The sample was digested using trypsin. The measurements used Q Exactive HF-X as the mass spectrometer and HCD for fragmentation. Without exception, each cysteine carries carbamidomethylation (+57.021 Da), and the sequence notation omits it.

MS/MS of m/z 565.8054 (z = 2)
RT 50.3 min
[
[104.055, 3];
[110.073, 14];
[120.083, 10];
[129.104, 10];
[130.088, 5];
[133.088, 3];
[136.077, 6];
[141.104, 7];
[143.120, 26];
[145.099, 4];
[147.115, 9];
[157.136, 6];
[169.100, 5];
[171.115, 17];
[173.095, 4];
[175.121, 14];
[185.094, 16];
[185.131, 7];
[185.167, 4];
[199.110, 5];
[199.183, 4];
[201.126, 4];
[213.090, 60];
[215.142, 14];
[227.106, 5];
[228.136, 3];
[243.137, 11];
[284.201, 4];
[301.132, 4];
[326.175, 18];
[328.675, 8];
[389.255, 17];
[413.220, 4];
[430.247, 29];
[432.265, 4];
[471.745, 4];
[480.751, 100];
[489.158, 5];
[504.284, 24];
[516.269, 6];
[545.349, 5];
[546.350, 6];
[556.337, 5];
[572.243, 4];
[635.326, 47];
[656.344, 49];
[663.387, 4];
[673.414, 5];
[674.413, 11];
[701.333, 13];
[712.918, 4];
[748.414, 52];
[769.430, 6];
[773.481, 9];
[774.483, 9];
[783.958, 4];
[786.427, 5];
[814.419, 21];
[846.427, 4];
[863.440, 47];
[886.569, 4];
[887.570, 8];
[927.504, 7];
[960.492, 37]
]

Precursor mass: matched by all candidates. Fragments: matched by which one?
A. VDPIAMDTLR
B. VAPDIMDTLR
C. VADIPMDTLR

Option B. The b and y ion matches total 5 for A, 10 for B and 8 for C.

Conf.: 99%
Annotated peaks: 104.055: imm. M; 141.104: internal AP-CO; 143.120: a2; 169.100: internal AP; 171.115: b2; 175.121: y1; 185.094: internal PD-CO; 213.090: internal PD; 215.142: internal TL; 326.175: internal PDI; 389.255: y3; 471.745: y8-H2O++; 480.751: y8++; 504.284: y4; 516.269: y9++; 572.243: internal PDIMD; 635.326: y5; 748.414: y6; 863.440: y7; 960.492: y8